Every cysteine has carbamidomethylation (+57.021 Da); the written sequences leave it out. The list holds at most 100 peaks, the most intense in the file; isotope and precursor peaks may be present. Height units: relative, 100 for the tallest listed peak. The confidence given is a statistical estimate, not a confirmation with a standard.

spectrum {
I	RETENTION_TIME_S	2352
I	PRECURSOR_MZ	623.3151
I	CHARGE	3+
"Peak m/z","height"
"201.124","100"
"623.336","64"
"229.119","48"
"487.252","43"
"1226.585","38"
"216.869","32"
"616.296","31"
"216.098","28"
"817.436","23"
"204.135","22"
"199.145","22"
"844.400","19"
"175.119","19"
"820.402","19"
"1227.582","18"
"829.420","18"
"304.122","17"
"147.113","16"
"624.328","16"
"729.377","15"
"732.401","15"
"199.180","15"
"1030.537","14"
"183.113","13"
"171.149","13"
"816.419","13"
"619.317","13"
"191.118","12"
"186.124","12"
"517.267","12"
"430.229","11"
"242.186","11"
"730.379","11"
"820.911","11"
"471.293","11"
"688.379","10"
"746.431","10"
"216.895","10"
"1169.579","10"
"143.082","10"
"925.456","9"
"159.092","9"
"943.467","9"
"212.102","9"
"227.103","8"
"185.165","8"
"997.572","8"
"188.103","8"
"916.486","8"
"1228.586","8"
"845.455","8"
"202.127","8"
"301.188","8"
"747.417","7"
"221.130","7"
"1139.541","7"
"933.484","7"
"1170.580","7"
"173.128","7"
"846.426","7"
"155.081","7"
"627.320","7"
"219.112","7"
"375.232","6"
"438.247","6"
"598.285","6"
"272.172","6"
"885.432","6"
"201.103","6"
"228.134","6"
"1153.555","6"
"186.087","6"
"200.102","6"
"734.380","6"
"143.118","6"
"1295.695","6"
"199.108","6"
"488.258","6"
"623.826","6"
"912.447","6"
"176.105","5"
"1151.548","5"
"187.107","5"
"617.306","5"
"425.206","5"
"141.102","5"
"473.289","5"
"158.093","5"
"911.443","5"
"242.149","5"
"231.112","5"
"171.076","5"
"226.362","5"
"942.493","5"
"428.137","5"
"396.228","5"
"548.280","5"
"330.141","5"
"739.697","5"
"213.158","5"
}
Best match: VEGDLKGPEVDIEGPEGK, 0.99
Chemical formula: C80H130N20O31; Calculated monoisotopic mass: 1866.9211 Da; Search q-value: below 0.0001; Protein match: AHNAK nucleoprotein (AHNAK, A0A3Q1NE82); Location: 4226-4243; Precursor neutral mass: 1866.923 Da; Order not shown by the fragments: V1-E2, G3-D4, L5-K6, P8-E9, P15-E16
Assignments:
ion	m/z
y1	147.11
y2-H2O	186.12
y2-NH3	187.11
a2	201.12
a2 M+1	202.13
y2	204.14
b2	229.12
y4	430.23
y5	487.25
y5 M+1	488.26
y6-H2O	598.29
y6	616.30
y7	729.38
y7 M+1	730.38
y14^2	734.38
y16^2	820.40
y16^2 M+1	820.91
y8	844.40
b9	925.46
y9	943.47
b11	1139.54
y11-H2O	1151.55
y11	1169.58
y11 M+1	1170.58
y12	1226.59
y12 M+1	1227.58
y12 M+2	1228.59

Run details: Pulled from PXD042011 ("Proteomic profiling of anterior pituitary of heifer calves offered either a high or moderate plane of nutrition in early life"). Source organism: Bos taurus. Recorded for this sample: material: anterior pituitary; time: 21 weeks of age. The protein sample was treated with trypsin for digestion. Note that the data were acquired on Q Exactive HF with HCD fragmentation.